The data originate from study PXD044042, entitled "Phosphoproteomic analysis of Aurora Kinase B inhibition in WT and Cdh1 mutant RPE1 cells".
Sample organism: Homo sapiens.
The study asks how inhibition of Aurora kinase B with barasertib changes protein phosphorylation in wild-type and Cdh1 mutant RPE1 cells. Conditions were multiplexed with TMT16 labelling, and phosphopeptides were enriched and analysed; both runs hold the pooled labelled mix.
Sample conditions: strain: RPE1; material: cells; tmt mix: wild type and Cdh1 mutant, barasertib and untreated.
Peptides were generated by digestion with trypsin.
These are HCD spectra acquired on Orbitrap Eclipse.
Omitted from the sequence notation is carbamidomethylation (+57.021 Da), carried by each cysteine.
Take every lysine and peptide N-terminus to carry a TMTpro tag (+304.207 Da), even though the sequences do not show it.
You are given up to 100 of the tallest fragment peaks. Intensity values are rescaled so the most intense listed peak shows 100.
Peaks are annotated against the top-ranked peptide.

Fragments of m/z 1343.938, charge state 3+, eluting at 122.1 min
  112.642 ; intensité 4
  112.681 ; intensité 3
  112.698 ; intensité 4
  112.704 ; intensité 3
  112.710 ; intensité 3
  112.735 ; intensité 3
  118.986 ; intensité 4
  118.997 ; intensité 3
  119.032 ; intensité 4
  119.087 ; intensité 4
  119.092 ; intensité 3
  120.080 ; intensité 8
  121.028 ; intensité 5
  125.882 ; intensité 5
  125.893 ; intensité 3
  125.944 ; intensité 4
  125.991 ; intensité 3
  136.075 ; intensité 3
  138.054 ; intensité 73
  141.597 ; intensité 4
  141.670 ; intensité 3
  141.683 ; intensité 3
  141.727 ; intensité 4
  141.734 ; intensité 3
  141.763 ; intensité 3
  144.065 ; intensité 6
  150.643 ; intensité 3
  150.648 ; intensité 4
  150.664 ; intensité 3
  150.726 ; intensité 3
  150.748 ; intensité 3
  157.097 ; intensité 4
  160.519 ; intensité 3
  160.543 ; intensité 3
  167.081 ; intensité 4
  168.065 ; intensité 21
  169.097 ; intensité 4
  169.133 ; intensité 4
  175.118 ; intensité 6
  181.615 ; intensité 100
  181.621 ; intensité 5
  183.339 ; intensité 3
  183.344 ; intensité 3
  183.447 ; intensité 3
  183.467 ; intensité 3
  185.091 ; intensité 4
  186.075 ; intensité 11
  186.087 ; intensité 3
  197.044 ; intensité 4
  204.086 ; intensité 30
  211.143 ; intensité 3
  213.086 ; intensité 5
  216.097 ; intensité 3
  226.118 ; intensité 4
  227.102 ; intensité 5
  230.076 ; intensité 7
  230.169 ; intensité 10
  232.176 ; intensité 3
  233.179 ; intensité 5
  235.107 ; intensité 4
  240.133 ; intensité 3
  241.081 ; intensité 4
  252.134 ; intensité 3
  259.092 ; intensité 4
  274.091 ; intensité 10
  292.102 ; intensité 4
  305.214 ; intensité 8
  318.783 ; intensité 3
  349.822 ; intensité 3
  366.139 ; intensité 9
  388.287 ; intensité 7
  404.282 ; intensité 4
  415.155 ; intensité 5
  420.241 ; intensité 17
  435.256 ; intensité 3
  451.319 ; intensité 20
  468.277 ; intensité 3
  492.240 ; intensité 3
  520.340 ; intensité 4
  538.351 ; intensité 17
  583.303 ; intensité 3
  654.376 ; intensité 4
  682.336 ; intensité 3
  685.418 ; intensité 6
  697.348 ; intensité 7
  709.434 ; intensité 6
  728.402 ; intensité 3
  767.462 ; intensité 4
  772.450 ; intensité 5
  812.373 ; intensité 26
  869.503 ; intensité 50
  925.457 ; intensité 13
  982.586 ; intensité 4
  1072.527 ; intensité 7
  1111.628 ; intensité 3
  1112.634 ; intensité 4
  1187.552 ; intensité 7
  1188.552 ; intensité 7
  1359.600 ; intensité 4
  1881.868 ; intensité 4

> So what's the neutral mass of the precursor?
Neutral mass: 4028.792 Da; formula: (m/z − 1.00728) × 3.

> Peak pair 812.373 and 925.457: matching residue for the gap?
The difference is 113.084, which corresponds to leucine or isoleucine (L/I), residue mass 113.084.

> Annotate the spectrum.
ion	m/z
immonium F	120.080
immonium Y	136.075
intact tag	305.214
int(NDNA)	415.155
b1	420.241
y5++	435.256
y1	451.319
y2-H2O	520.340
y2	538.351
b2	583.303
y3	685.418
b3	697.348
y4	772.450
b4	812.373
y5	869.503
b5	925.457
y6	982.586
b6	1072.527
y7	1111.628
y7 iso1	1112.634
b7	1187.552
b7 iso1	1188.552
b9	1359.600

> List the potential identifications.
DYNDLFDGDDM(ox)S(ph)NAGDFLNDNAVEIPSFSK, 99%

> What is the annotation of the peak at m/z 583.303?
That peak, m/z 583.303, is b2: the first 2 residues (DY), charge 1+.

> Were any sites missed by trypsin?
It has none.

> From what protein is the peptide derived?
WD repeat and HMG-box DNA-binding protein 1 (WDHD1, O75717), residues 322 to 351.

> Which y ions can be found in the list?
y1, y2, y3, y4, y5, y6 and y7.